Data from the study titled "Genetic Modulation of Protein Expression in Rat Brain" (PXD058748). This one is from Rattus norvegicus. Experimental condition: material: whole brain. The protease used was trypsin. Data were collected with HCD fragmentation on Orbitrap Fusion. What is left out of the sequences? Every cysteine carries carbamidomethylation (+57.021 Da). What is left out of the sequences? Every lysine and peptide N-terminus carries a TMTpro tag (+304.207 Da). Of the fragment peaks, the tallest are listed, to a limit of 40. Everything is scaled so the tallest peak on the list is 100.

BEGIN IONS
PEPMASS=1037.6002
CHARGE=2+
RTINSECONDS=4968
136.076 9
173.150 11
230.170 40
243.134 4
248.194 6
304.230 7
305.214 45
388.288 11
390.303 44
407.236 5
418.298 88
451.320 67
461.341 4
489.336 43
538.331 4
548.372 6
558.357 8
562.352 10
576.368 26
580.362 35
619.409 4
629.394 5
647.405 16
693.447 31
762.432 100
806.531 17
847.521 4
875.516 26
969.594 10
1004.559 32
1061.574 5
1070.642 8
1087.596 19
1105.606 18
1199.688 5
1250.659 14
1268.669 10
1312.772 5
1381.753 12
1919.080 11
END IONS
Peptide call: LASADIETYLLEK
ID confidence: secure, 99%
Chemical formula: C82[13C]14H158N16[15N]4O29; Monoisotopic mass: 2073.1855 Da; Explained intensity: 88%; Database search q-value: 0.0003; Precursor neutral mass: 2073.186 Da; Order not fixed by the main ion series: none
Peak assignments: 136.076 -> imm(Y), 243.134 -> int IE, 305.214 -> intact tag, 390.303 -> a1, 418.298 -> b1, 451.320 -> y1, 461.341 -> a2, 489.336 -> b2, 548.372 -> a3, 558.357 -> b3-H2O, 562.352 -> y2-H2O, 576.368 -> b3, 580.362 -> y2, 619.409 -> a4, 629.394 -> b4-H2O, 647.405 -> b4, 693.447 -> y3, 762.432 -> b5, 806.531 -> y4, 847.521 -> a6, 875.516 -> b6, 969.594 -> y5, 1004.559 -> b7, 1070.642 -> y6, 1087.596 -> b8-H2O, 1105.606 -> b8, 1199.688 -> y7, 1250.659 -> b9-H2O, 1268.669 -> b9, 1312.772 -> y8, 1381.753 -> b10